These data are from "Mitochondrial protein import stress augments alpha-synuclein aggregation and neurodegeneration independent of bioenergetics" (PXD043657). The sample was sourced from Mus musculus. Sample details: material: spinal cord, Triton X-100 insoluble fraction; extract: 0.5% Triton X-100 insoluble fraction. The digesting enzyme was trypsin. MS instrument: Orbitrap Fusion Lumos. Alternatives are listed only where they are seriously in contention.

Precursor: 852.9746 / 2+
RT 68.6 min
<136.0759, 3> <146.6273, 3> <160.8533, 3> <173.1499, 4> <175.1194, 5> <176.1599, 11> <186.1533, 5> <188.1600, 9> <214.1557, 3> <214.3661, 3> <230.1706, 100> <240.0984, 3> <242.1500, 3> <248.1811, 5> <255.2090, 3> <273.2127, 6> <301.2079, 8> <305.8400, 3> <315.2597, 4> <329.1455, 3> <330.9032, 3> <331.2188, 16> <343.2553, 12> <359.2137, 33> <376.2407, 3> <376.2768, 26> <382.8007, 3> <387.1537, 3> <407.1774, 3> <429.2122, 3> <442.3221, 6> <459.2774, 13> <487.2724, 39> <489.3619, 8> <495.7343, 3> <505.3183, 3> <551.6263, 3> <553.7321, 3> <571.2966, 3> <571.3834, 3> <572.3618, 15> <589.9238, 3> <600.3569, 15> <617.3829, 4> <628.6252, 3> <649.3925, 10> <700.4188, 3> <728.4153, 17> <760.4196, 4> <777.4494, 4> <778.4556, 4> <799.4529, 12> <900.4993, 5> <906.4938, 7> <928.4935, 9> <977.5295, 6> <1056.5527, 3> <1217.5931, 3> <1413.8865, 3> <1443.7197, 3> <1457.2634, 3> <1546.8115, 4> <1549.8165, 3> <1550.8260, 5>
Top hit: [TMT6plex]-EQIQAEQC[Carbamidomethyl]LK[TMT6plex]
Reliability: confident, 99%
Mods: a TMT 6/10/11-plex tag on the N-terminus, carbamidomethylation on C8 and a TMT 6/10/11-plex tag on K10
Elemental formula: C67[13C]8H127N17[15N]2O23S
Calculated monoisotopic mass: 1703.9282 Da
Source protein: Rab GTPase-binding effector protein 1 (Rabep1, O35551)
Taxon: Mus musculus
Residues the ladder does not order: none
Assignments: y1 = 376.2768, y2 = 489.3619, y3 = 649.3925, y4 = 777.4494, y5 = 906.4938, y6 = 977.5295, b1 = 359.2137, b2 = 487.2724, b3 = 600.3569, b4 = 728.4153, b5 = 799.4529, b6 = 928.4935, b7 = 1056.5527, y4-NH3 = 760.4196, a1 = 331.2188, a2 = 459.2774, a3 = 572.3618, a4 = 700.4188, a6 = 900.4993, internal QI-CO = 214.1557, internal QI = 242.1500, internal QAE = 329.1455, tag ion = 230.1706